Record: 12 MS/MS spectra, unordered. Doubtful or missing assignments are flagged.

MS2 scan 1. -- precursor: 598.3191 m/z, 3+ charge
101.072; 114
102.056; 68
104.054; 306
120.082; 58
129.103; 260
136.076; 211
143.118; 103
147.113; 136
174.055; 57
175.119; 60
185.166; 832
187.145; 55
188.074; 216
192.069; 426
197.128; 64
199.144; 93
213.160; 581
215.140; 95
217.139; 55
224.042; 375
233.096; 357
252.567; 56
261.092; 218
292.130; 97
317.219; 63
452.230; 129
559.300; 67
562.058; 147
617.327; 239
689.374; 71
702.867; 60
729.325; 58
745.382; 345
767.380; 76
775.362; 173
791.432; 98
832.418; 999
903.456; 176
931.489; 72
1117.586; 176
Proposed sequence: VIVSTYQAVSGAGNEAVK
Match confidence: 90%
Molecular formula: C78H129N21O27
Cleavages seen: 8 of 17
Taxon: Bacillus subtilis
Matched peaks:
  101.072 imm(Q)
  102.056 imm(E)
  129.103 y1-H2O
  136.076 imm(Y)
  147.113 y1
  185.166 a2
  213.160 b2
  292.130 internal YQ
  317.219 y3
  617.327 y6
  745.382 y8
  791.432 b7
  832.418 y9
  931.489 y10

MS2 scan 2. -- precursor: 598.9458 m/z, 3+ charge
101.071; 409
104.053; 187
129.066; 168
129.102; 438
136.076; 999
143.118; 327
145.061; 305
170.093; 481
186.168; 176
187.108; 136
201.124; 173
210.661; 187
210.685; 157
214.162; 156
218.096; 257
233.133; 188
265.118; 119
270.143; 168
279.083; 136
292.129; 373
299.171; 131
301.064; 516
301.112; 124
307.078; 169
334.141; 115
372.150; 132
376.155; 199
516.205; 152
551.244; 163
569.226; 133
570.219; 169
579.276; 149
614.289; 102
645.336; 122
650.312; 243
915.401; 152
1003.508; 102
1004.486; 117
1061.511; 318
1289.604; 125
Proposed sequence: NMM[+15.9949]IDIGADDKEDAIK
Match confidence: 40%
Other possibilities: NM[+15.9949]MIDIGADDKEDAIK (confidence 20%)
Matched peaks for the first candidate:
  104.053 imm(M)
  129.102 y1-H2O
  218.096 a2
  1004.486 y9
  1061.511 y10
  1289.604 y12

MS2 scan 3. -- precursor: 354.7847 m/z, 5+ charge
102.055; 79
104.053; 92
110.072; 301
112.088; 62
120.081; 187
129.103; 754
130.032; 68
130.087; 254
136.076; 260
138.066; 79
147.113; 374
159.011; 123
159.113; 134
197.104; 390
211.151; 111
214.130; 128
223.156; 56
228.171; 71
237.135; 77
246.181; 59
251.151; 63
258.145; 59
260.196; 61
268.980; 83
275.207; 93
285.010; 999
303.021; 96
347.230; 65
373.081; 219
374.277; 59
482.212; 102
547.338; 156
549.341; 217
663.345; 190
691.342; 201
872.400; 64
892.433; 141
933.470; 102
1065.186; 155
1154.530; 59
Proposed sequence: GRPGWHIEC[+71.0371]SAMVKK
Match confidence: 90%
Taxon: Bacillus subtilis
Matched peaks:
  102.055 imm(E)
  104.053 imm(M)
  110.072 imm(H)
  112.088 imm(R-NH3)
  129.103 y1-H2O
  130.087 y1-NH3
  147.113 y1
  197.104 b2-NH3
  214.130 b2
  275.207 y2
  374.277 y3
  663.345 a6
  691.342 b6
  933.470 b8

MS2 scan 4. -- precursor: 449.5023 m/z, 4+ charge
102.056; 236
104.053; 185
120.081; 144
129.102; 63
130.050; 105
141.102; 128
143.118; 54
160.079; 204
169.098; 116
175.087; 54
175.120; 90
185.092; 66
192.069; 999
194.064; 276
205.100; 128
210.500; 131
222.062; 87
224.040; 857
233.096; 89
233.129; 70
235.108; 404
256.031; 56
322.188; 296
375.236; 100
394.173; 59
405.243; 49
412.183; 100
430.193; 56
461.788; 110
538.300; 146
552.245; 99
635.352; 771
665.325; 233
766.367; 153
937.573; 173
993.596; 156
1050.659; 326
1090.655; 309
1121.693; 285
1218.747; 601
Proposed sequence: SGTTTEPAIAFRIFRK
Match confidence: 90%
Molecular formula: C81H131N23O23
Cleavages seen: 4 of 15
Taxon: Bacillus subtilis
Matched peaks:
  102.056 imm(E)
  120.081 imm(F)
  129.102 y1-H2O
  430.193 b5-H2O
  937.573 y7
  1050.659 y8
  1121.693 y9
  1218.747 y10

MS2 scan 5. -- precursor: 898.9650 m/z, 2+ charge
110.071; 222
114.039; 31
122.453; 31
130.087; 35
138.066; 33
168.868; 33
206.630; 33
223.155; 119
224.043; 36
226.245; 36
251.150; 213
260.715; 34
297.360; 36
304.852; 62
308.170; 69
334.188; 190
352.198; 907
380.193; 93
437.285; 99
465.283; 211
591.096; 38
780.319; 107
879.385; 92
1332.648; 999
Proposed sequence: LTHLPTGVVVSC[+71.0371]QDEK
Match confidence: 90%
Taxon: Bacillus subtilis
Matched peaks:
  110.071 imm(H)
  130.087 y1-NH3
  223.155 internal HL-CO
  251.150 internal HL
  334.188 b3-H2O
  352.198 b3
  437.285 a4
  465.283 b4
  780.319 y6
  879.385 y7
  1332.648 y12

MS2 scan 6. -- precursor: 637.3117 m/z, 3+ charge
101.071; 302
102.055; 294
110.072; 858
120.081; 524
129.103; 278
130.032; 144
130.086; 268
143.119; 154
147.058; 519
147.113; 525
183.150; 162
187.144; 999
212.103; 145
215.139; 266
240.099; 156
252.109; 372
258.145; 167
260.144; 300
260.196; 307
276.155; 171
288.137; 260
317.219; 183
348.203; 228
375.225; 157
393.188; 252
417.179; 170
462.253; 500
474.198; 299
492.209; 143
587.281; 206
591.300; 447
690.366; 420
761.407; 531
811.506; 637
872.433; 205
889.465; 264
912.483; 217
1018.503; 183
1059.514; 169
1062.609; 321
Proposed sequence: FDQTIC[+71.0371]LEQAVESVEK
Match confidence: 90%
Taxon: Bacillus subtilis
Matched peaks:
  101.071 imm(Q)
  102.055 imm(E)
  120.081 imm(F)
  129.103 y1-H2O
  130.086 y1-NH3
  147.113 y1
  258.145 y2-H2O
  276.155 y2
  375.225 y3
  417.179 internal C[+71.0371]LE
  462.253 y4
  474.198 b4-H2O
  492.209 b4
  587.281 b5-H2O
  591.300 y5
  690.366 y6
  761.407 y7
  872.433 y8-NH3
  889.465 y8
  1018.503 y9

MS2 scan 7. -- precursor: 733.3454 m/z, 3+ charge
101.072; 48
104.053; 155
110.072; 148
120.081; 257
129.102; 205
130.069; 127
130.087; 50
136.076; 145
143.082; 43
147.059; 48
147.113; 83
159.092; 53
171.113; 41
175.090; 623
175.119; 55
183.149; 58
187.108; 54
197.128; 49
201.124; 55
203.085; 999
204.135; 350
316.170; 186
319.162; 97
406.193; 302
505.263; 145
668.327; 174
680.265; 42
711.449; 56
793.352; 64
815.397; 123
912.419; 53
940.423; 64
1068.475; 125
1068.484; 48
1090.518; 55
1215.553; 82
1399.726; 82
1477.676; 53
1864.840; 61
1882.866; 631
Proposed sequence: MALPPC[+71.0371]HC[+71.0371]LFQFYVSDGK
Match confidence: 90%
Taxon: Bacillus subtilis
Matched peaks:
  101.072 imm(Q)
  104.053 imm(M)
  110.072 imm(H)
  120.081 imm(F)
  129.102 y1-H2O
  130.087 y1-NH3
  136.076 imm(Y)
  147.113 y1
  175.090 a2
  187.108 y2-NH3
  203.085 b2
  204.135 y2
  316.170 b3
  319.162 y3
  406.193 y4
  505.263 y5
  668.327 y6
  680.265 internal PPC[+71.0371]HC[+71.0371]
  793.352 internal PPC[+71.0371]HC[+71.0371]L
  815.397 y7
  1090.518 y9
  1864.840 y15-H2O
  1882.866 y15

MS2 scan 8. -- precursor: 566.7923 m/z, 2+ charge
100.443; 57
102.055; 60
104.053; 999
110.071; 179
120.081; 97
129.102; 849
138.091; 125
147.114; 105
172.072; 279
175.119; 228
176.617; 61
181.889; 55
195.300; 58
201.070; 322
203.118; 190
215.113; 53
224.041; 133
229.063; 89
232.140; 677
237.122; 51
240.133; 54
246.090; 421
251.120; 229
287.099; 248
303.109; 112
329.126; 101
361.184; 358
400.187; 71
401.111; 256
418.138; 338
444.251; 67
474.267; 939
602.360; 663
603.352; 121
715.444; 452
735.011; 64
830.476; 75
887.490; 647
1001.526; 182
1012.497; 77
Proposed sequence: MNGDIKIEGR
Match confidence: 99%
Molecular formula: C46H81N15O16S
Cleavages seen: 9 of 9
Taxon: Bacillus subtilis
Matched peaks:
  102.055 imm(E)
  104.053 imm(M)
  172.072 internal NG
  175.119 y1
  215.113 y2-NH3
  229.063 b2-NH3
  232.140 y2
  246.090 b2
  287.099 internal NGD
  303.109 b3
  361.184 y3
  401.111 b4-NH3
  418.138 b4
  444.251 y8 2+
  474.267 y4
  602.360 y5
  715.444 y6
  830.476 y7
  887.490 y8
  1001.526 y9

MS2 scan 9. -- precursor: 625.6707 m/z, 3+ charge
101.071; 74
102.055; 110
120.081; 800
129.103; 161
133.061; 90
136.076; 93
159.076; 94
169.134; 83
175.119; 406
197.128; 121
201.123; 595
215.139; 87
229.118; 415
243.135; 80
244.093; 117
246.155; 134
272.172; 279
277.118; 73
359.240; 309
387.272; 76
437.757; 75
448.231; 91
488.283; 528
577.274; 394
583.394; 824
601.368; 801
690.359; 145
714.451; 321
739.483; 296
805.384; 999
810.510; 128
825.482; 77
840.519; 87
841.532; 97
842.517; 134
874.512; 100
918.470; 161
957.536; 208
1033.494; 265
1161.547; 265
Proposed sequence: RAGYEIDIDQLIELAR
Match confidence: 99%
Molecular formula: C82H135N23O27
Cleavages seen: 12 of 15
Taxon: Bacillus subtilis
Matched peaks:
  101.071 imm(Q)
  102.055 imm(E)
  136.076 imm(Y)
  175.119 y1
  201.123 internal ID-CO
  215.139 internal EI-CO
  229.118 internal ID
  243.135 internal EI
  244.093 internal DQ
  246.155 y2
  359.240 y3
  448.231 b4
  488.283 y4
  577.274 b5
  601.368 y5
  690.359 b6
  714.451 y6
  805.384 b7
  825.482 y7-NH3
  842.517 y7
  918.470 b8
  957.536 y8
  1033.494 b9
  1161.547 b10

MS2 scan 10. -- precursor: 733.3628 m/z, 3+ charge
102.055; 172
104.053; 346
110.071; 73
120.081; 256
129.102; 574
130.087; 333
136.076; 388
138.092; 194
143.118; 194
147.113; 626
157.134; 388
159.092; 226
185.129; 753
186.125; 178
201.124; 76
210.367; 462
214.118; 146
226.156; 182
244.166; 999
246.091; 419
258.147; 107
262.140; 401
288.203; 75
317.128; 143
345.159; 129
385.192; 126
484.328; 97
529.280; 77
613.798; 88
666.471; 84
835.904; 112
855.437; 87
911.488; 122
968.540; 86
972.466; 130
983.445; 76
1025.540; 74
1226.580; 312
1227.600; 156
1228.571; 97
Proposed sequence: IAMNVIGSWPNHAMMLGMPK
Match confidence: 90%
Molecular formula: C97H156N26O24S4
Cleavages seen: 5 of 19
Taxon: Bacillus subtilis
Matched peaks:
  104.053 imm(M)
  110.071 imm(H)
  129.102 y1-H2O
  130.087 y1-NH3
  147.113 y1
  157.134 a2
  159.092 imm(W)
  185.129 b2
  186.125 internal NV-CO
  214.118 internal NV
  226.156 y2-H2O
  244.166 y2
  246.091 internal MN
  258.147 internal IGS
  317.128 internal AMN
  345.159 internal MNV
  529.280 b5
  613.798 y11 2+
  1226.580 y11

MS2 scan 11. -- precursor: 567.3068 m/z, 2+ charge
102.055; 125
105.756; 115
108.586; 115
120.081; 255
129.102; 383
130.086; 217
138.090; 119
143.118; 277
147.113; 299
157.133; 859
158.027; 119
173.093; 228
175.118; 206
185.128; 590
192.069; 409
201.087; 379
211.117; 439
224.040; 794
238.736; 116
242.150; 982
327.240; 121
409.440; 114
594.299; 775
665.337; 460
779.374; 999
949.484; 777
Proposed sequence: LAGLNAGQYAR
Match confidence: 99%
Molecular formula: C49H80N16O15
Cleavages seen: 6 of 10
Taxon: Bacillus subtilis
Matched peaks:
  157.133 a2
  175.118 y1
  185.128 b2
  242.150 b3
  594.299 y5
  665.337 y6
  779.374 y7
  949.484 y9

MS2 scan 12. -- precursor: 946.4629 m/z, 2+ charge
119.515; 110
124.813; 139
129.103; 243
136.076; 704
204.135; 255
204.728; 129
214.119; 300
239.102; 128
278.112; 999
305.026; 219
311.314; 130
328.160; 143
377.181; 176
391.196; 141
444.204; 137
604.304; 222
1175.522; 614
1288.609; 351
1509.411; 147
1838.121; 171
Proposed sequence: YNVNIIGGSHFVEEEGK
Match confidence: 90%
Molecular formula: C84H126N22O28
Cleavages seen: 5 of 16
Taxon: Bacillus subtilis
Matched peaks:
  129.103 y1-H2O
  136.076 imm(Y)
  204.135 y2
  214.119 internal NV
  278.112 b2
  328.160 internal NVN
  377.181 b3
  444.204 y4-H2O
  604.304 b5
  1175.522 y11
  1288.609 y12

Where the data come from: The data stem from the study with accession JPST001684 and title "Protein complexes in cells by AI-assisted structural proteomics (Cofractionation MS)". Derived from Bacillus subtilis subsp. subtilis str. 168. Proteins were subjected to digestion with trypsin. What were the spectra measured on? Q Exactive.